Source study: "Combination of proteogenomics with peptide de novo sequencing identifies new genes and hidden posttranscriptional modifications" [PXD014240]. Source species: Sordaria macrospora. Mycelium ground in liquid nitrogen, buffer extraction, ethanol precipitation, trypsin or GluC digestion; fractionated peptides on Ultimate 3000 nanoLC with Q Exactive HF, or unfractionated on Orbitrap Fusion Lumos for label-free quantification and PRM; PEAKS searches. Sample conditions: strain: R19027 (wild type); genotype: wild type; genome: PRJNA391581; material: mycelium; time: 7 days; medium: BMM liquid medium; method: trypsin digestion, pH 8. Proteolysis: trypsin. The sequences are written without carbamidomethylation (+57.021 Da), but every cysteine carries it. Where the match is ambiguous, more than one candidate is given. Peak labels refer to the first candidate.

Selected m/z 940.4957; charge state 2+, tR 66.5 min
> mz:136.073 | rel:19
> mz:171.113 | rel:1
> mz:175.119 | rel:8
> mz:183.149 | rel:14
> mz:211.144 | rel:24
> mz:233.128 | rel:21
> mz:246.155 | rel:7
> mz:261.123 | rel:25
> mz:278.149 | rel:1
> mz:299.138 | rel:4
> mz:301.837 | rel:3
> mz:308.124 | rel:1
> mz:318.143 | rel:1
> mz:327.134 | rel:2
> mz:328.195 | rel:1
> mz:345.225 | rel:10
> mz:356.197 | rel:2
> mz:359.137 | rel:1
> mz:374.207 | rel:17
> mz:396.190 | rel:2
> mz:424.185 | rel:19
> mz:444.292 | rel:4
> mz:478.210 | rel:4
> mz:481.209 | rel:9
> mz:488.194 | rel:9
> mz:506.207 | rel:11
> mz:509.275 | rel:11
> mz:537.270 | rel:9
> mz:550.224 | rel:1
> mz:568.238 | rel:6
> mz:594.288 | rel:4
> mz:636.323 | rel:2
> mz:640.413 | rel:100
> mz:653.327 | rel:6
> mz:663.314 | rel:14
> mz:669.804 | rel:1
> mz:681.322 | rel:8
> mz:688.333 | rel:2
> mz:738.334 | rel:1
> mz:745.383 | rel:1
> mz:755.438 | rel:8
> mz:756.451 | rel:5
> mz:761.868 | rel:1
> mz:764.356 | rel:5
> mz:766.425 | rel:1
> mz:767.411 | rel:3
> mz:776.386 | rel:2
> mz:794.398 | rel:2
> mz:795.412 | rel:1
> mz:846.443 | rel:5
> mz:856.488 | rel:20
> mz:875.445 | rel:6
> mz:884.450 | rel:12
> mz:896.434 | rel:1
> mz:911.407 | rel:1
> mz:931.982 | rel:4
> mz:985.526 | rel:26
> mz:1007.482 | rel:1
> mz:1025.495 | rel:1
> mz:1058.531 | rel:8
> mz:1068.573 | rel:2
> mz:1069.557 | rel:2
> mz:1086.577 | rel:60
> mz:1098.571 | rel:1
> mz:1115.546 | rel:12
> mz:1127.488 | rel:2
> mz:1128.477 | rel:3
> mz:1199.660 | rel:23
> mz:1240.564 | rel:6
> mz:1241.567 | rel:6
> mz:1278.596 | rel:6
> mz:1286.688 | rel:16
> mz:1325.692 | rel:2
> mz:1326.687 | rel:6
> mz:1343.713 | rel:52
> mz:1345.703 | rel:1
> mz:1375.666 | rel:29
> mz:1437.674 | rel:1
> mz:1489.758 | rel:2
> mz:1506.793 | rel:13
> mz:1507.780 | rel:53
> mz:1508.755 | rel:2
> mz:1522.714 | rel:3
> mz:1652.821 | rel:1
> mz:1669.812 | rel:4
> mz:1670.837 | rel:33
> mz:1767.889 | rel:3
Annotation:
175.119,y1 +R
246.155,y2 +A
345.225,y3 +V
444.292,y4 +V
640.413,y6 +PV
755.438,y7 +D
856.488,y8 +T
985.526,y9 +E
1086.577,y10 +T
1199.660,y11 +L
1286.688,y12 +S
1343.713,y13 +G
211.144,b2 +IP
374.207,b3 +Y
537.270,b4 +Y
594.288,b5 +G
681.322,b6 +S
794.398,b7 +L
1240.564,b11
328.195,y3-NH3
1068.573,y10-H2O
1069.557,y10-NH3
1325.692,y13-H2O
1326.687,y13-NH3
1489.758,y14-NH3
745.383,y14-NH3++
1652.821,y15-NH3
875.445,y16-NH3++
356.197,b3-H2O
663.314,b6-H2O
183.149,a2
509.275,a4
653.327,a6
931.982,p-NH3++
171.113,int VA
233.128,int PY-CO
261.123,int PY
299.138,int YY-CO
308.124,int YGS
327.134,int YY
424.185,int PYY
481.209,int PYYG
568.238,int PYYGS
1241.567,b11 iso1
Candidate: IPYYGSLTETDPVVVAR
Match probability: 99%
Modified residues: none
Monoisotopic mass: 1878.9727 Da
Bond coverage: 14 of 16
Taxon: Sordaria macrospora
Stretches of unproven order: I1-P2, P12-V13